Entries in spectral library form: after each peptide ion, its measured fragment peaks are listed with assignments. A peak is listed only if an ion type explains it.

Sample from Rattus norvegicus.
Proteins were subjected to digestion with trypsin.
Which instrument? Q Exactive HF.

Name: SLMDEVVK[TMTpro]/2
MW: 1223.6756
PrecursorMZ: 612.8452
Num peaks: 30
173.128 566 a2
183.113 24 b2-H2O
201.123 370 b2
217.082 29 int(DE-CO)
217.137 21 int(LM-CO)
219.080 43 int(MD-CO)
229.118 22 int(EV)
245.077 171 int(DE)
245.132 14 int(LM)
247.075 207 int(MD)
305.214 46 whole tag
314.153 24 b3-H2O
332.164 29 b3
344.145 87 int(DEV)
360.159 34 int(LMD)
376.117 228 int(MDE)
429.180 58 b4-H2O
447.191 100 b4
451.320 762 y1
475.186 45 int(MDEV)
548.238 29 a5
550.388 999 y2
558.223 38 b5-H2O
576.233 48 b5
649.457 344 y3
760.489 46 y4-H2O
778.499 135 y4
875.512 14 y5-H2O
893.526 209 y5
1024.566 48 y6
ID confidence: very strong

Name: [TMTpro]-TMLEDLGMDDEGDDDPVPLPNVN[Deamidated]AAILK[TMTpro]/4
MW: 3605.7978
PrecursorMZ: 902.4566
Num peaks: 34
169.134 157 int(PV-CO)
183.149 132 int(PL-CO)
197.128 90 int(PV)
211.144 97 int(PL)
212.103 199 int(PN)
245.077 59 int(ED)
305.214 85 whole tag
311.172 148 int(PNV)
325.187 61 int(LPN)
406.262 126 b1
426.198 199 int(PNVN[Deamidated])
451.320 999 y1
497.235 65 int(PNVN[Deamidated]A)
521.309 87 int(PLPNV)
537.302 131 b2
564.404 872 y2
568.272 126 int(PNVN[Deamidated]AA)
636.337 67 int(PLPNVN[Deamidated])
650.386 215 b3
677.488 347 y3
748.526 216 y4
779.430 282 b4
819.563 134 y5
894.455 805 b5
934.589 181 y6
1007.540 443 b6
1064.562 462 b7
1195.604 168 b8
1244.753 456 y9
1310.628 159 b9
1425.656 114 b10
1454.891 265 y11
1554.701 61 b11
1651.012 64 y13
ID confidence: strong

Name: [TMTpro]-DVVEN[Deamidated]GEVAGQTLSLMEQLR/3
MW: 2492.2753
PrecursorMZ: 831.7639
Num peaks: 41
175.119 110 y1
186.087 40 int(GQ)
187.071 94 int(GE)
187.144 29 int(TL-CO)
215.139 28 int(TL)
227.066 32 int(EN[Deamidated]-H2O)
245.077 49 int(EN[Deamidated])
269.124 44 int(GQT-H2O)
284.088 39 int(EN[Deamidated]G-H2O)
287.134 30 int(GQT)
288.203 40 y2
302.098 109 int(EN[Deamidated]G)
416.262 76 y3
420.241 81 b1
431.140 27 int(EN[Deamidated]GE)
519.310 211 b2
545.304 109 y4
618.378 494 b3
676.344 198 y5
747.421 375 b4
789.428 181 y6
862.447 331 b5
876.460 544 y7
919.469 347 b6
989.544 327 y8
1020.517 91 a7
1030.500 62 b7-H2O
1048.512 999 b7
1072.578 30 y9-H2O
1090.593 371 y9
1147.580 289 b8
1218.628 197 b9
1257.662 45 y11-H2O
1258.652 67 y11-NH3
1275.672 473 y11
1328.699 39 y12-H2O
1329.690 45 y12-NH3
1346.710 284 y12
1445.781 39 y13
1486.732 66 b12-H2O
1504.745 36 b12
ID confidence: very strong